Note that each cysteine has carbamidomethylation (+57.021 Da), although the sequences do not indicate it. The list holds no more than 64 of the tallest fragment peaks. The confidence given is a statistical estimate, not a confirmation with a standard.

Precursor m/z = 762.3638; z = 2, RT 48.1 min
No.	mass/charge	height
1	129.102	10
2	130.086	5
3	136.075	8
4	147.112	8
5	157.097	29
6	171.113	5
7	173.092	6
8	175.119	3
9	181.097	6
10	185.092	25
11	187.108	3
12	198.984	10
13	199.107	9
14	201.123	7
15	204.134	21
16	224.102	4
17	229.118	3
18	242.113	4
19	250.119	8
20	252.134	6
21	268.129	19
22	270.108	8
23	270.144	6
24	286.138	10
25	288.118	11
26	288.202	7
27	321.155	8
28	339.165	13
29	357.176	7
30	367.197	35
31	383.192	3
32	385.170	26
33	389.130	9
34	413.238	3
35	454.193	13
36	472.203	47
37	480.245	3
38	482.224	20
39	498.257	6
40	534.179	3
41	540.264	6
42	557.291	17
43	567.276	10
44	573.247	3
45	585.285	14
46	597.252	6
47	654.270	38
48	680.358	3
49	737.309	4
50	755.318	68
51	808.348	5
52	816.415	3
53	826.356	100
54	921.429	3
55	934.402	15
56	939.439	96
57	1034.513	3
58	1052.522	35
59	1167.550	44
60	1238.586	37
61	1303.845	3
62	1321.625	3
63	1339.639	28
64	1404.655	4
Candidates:
  SPTADILATGDDYGK (99%)
Monoisotopic mass: 1522.7151 Da; Precursor mass error: -1.4 ppm; Bond coverage: 13 of 14; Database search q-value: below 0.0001; Order taken from the database: S1-P2
Peak identities:
147.112 y1
204.134 y2
367.197 y3
482.224 y4
597.252 y5
654.270 y6
755.318 y7
826.356 y8
939.439 y9
1052.522 y10
1167.550 y11
1238.586 y12
1339.639 y13
185.092 b2
286.138 b3
357.176 b4
472.203 b5
585.285 b6
129.102 y1-H2O
130.086 y1-NH3
187.108 y2-NH3
737.309 y7-H2O
808.348 y8-H2O
921.429 y9-H2O
1034.513 y10-H2O
1321.625 y13-H2O
268.129 b3-H2O
339.165 b4-H2O
454.193 b5-H2O
567.276 b6-H2O
680.358 b7-H2O
157.097 a2
557.291 a6
171.113 PT-CO internal
173.092 TA internal
181.097 PT-H2O internal
199.107 PT internal
201.123 DI-CO internal
229.118 DI internal
252.134 PTA-H2O internal
270.108 TAD-H2O internal
270.144 PTA internal
288.118 TAD internal
385.170 PTAD internal
389.130 TGDD internal
413.238 ADIL internal
498.257 PTADI internal
136.075 imm(Y)

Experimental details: Taxon: Schistosoma mansoni. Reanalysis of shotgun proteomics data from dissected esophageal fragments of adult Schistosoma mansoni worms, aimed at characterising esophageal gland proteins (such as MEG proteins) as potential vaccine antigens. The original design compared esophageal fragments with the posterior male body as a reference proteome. The sample: material: esophageal fragment of adult worm; time: adult, 45 days after mouse infection. Digested with trypsin. Acquisition was done on Q Exactive HF.